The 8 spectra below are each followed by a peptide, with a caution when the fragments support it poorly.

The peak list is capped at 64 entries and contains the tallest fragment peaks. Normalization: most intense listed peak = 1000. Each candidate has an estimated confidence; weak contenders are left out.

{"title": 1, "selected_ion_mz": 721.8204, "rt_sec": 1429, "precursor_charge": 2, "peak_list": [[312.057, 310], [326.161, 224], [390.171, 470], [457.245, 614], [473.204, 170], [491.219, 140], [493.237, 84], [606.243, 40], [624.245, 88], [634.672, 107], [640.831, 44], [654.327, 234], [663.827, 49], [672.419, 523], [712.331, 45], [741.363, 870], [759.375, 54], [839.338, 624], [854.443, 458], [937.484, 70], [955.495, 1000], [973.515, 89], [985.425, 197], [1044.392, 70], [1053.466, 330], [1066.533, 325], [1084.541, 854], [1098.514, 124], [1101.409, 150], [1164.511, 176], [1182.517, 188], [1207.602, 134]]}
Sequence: M(ox)LETLSQS(ph)PQGR
Match probability: 0.99
Chemical formula: C55H96N17O24PS
Mass error: -0.7 ppm
Peptide ends: one end was not made by the enzyme
Explained peaks: y4 = 457.245, y5 +S(ph) = 624.245, y7 +SQ = 839.338, y9 +TL = 1053.466, y10 +E = 1182.517, b3 +M(ox)LE = 390.171, b4 +T = 491.219, y5-H2O = 606.243, y6-H3PO4 = 654.327, y7-H3PO4 = 741.363, y8-H3PO4 = 854.443, y9-H3PO4 = 955.495, y10-H3PO4 = 1084.541, y10-H2O = 1164.511, b4-H2O = 473.204

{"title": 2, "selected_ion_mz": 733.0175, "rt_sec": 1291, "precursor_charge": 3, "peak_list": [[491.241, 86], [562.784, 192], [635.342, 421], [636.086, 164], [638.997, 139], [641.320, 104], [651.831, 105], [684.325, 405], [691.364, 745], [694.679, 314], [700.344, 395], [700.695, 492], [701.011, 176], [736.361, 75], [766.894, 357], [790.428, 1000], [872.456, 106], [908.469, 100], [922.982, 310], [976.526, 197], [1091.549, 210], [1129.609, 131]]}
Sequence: ANS(ph)PSKPSEKDSVVSLESQK
Match probability: 0.90
Chemical formula: C88H150N25O38P
Mass error: -0.2 ppm
Peptide ends: one end was not made by the enzyme
Explained peaks: y4 = 491.241, y6 +SL = 691.364, y7 +V = 790.428, y9 +SV = 976.526, y10 +D = 1091.549, y14++ = 766.894, y17++ +PSK = 922.982, y8-NH3 = 872.456

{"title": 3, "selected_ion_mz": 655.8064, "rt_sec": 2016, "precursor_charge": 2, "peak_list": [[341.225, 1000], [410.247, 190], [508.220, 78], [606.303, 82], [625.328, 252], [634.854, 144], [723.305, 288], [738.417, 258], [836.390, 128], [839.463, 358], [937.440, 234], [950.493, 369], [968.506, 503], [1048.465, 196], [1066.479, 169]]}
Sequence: MLETLSQS(ph)PPK
Match probability: 0.98
Chemical formula: C53H92N13O21PS
Mass error: -0.5 ppm
Peptide ends: one end was not made by the enzyme
Explained peaks: y3 +PPK = 341.225, y4 +S(ph) = 508.220, y6 +SQ = 723.305, y7 +L = 836.390, y8 +T = 937.440, y9 +E = 1066.479, y4-H3PO4 = 410.247, y6-H3PO4 = 625.328, y7-H3PO4 = 738.417, y8-H3PO4 = 839.463, y9-H3PO4 = 968.506, y9-H2O = 1048.465

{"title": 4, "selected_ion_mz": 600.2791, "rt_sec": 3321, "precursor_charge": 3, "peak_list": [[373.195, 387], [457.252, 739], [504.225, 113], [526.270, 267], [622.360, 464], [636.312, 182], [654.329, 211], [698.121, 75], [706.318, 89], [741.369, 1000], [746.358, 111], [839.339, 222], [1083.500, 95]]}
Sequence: C(cam)LVMLETLSQS(ph)PQGR
Match probability: 0.95
Chemical formula: C71H124N21O27PS2
Mass error: +0.0 ppm
Peptide ends: one end was not made by the enzyme
Explained peaks: y4 = 457.252, y7 +SQS(ph) = 839.339, b3 +C(cam)LV = 373.195, b4 +M = 504.225, b6 +LE = 746.358, y5-H3PO4 = 526.270, y6-H3PO4 = 654.329, y7-H3PO4 = 741.369

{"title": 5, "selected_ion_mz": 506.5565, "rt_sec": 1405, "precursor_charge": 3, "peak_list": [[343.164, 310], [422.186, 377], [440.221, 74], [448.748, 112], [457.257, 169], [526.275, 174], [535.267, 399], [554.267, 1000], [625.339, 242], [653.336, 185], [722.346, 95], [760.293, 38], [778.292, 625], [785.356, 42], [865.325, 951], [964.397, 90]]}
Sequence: RGEPNVSY(ph)IC(cam)SR
Match probability: 0.95
Chemical formula: C59H97N20O23PS
Mass error: -1.1 ppm
Peptide ends: one end was not made by the enzyme
Explained peaks: y3 +C(cam)SR = 422.186, y4 +I = 535.267, y5 +Y(ph) = 778.292, y6 +S = 865.325, y7 +V = 964.397, b4 = 440.221, b5 +N = 554.267, b6 +V = 653.336, y5-H2O = 760.293, b7-H2O = 722.346, a5 = 526.275, a6 = 625.339

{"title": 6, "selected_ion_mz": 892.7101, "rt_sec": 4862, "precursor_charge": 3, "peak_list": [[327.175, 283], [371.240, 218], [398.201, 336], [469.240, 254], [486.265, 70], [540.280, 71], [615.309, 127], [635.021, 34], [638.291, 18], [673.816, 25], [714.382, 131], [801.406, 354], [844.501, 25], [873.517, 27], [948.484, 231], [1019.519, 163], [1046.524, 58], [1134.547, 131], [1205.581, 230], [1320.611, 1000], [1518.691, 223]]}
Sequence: MAAAAAAAGDS(ph)DSWDADAFSVEDPVR
Match probability: 0.65
Could also be: MAAAAAAAGDSDS(ph)WDADAFSVEDPVR [0.20]
The peaks do not settle the modification site.
Explained peaks (top candidate): y3 +PVR = 371.240, y4 +D = 486.265, y5 +E = 615.309, y6 +V = 714.382, y7 +S = 801.406, y8 +F = 948.484, y9 +A = 1019.519, y10 +D = 1134.547, y11 +A = 1205.581, y12 +D = 1320.611, y4-NH3 = 469.240

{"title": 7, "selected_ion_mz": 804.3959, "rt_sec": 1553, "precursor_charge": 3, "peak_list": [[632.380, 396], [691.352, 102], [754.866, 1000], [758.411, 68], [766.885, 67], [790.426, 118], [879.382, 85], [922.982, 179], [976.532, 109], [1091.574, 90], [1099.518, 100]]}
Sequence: TIANS(ph)PSKPSEKDSVVSLESQK
Match probability: 0.70
Could also be: T(ph)IANSPSKPSEKDSVVSLESQK [0.15]
The peaks do not settle the modification site.
Explained peaks (top candidate): y6 = 691.352, y7 +V = 790.426, y9 +SV = 976.532, y10 +D = 1091.574, y14++ = 766.885, y17++ +PSK = 922.982, b8 = 879.382

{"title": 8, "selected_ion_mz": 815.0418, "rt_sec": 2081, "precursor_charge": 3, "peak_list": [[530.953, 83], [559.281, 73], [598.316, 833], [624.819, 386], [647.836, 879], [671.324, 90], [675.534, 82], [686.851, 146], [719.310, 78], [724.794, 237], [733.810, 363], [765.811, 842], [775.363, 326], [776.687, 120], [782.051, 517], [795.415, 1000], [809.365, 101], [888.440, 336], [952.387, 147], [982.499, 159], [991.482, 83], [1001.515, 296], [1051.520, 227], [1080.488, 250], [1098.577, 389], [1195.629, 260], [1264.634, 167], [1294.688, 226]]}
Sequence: RSDS(ph)QQAVKS(ph)PPLLESPDATR isolated at M+1
Match probability: 0.45
Could also be: RS(ph)DSQQAVKS(ph)PPLLESPDATR isolated at M+1 [0.45]
The peaks do not settle the modification site.
Explained peaks (top candidate): y5 = 559.281, y7 +ES = 775.363, y8 +L = 888.440, y9 +L = 1001.515, y10 +P = 1098.577, y11 +P = 1195.629, y11++ = 598.316, b8 = 952.387, b9 +K = 1080.488, y12-H3PO4 = 1264.634, b9-H3PO4 = 982.499, prec-H3PO4+++ = 782.051

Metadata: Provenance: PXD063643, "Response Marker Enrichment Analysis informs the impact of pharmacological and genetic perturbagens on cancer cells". The analysed material came from Homo sapiens. For digestion, trypsin was used. The data come from Q Exactive.